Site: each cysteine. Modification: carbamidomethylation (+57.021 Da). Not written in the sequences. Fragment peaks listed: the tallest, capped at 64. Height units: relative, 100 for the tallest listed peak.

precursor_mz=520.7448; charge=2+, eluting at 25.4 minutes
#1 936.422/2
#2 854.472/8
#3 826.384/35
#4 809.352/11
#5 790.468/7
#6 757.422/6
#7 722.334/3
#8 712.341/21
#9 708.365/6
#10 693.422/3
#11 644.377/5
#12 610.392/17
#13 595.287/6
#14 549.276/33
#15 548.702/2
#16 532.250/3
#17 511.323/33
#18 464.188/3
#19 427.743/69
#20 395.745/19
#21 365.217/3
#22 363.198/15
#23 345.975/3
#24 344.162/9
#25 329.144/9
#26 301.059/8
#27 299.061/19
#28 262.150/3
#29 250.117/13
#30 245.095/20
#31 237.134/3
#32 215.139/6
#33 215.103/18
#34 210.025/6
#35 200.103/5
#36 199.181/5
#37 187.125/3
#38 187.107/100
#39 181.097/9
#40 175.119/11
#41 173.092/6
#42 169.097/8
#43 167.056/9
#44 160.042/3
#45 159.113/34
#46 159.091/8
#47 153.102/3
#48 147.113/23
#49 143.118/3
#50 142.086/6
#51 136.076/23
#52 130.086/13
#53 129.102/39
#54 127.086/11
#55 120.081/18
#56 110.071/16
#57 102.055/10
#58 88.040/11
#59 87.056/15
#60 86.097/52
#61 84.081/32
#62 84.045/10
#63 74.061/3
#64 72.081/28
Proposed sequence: DVNYWTSR 99%
Modified residues: none
Chemical formula: C46H65N13O15
Calculated mass: 1039.4723 Da
Precursor mass error: +2.6 ppm
Matched intensity: 37%
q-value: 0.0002
Protein: Hepatitis A virus cellular receptor 2 (HAVCR2, Q8TDQ0)
Taxon: Homo sapiens
Fragment ions:
175.119 y1+ +R
262.150 y2+ +S
363.198 y3+ +T
549.276 y4+ +W
712.341 y5+ +Y
826.384 y6+ +N
215.103 b2+ +DV
329.144 b3+ +N
532.250 y4-NH3+
809.352 y6-NH3+
88.040 a1+
187.107 a2+
72.081 imm(V)
74.061 imm(T)
87.056 imm(N)
136.076 imm(Y)
159.091 imm(W)

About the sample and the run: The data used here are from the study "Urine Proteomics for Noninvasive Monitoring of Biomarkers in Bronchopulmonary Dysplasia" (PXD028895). Source species: Homo sapiens. Sample conditions: material: urine; time: within 72 hours of birth; extract: MStern Blotting tryptic digest. Digestion: trypsin. Instrument and fragmentation method: Q Exactive, HCD.